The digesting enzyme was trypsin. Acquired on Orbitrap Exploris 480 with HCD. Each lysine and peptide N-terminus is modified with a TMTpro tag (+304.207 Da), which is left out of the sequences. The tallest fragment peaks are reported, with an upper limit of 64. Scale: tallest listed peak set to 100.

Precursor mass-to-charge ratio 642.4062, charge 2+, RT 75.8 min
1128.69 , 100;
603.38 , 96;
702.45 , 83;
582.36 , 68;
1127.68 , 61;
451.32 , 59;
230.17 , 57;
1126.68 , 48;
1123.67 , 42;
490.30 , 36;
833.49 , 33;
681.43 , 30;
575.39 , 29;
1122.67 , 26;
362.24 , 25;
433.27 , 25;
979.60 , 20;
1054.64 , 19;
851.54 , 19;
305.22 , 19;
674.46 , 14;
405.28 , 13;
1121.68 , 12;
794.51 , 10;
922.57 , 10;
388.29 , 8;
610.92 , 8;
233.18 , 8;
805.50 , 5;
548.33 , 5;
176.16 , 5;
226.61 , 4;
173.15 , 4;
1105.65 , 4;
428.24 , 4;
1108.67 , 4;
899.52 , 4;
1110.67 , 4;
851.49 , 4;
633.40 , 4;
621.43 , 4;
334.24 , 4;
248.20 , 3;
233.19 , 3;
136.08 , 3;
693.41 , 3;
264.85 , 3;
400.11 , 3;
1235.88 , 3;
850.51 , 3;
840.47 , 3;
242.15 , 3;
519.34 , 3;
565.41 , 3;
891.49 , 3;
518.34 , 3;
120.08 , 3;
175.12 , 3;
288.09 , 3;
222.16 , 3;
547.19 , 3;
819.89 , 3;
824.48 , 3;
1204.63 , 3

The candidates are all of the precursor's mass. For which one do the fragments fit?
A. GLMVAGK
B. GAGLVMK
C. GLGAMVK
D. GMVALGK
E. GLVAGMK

GAGLVMK, listed as B. Match counts for b and y ions: 4 for A, 12 for B, 6 for C, 5 for D and 6 for E.

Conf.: high
Annotation: 451.32 [y1]; 582.36 [y2]; 681.43 [y3]; 794.51 [y4]; 851.54 [y5]; 922.57 [y6]; 362.24 [b1]; 433.27 [b2]; 490.30 [b3]; 603.38 [b4]; 702.45 [b5]; 833.49 [b6]; 334.24 [a1]; 405.28 [a2]; 575.39 [a4]; 674.46 [a5]; 805.50 [a6]; 633.40 [precursor-18^2]; 242.15 [internal AGL]; 305.22 [tag ion]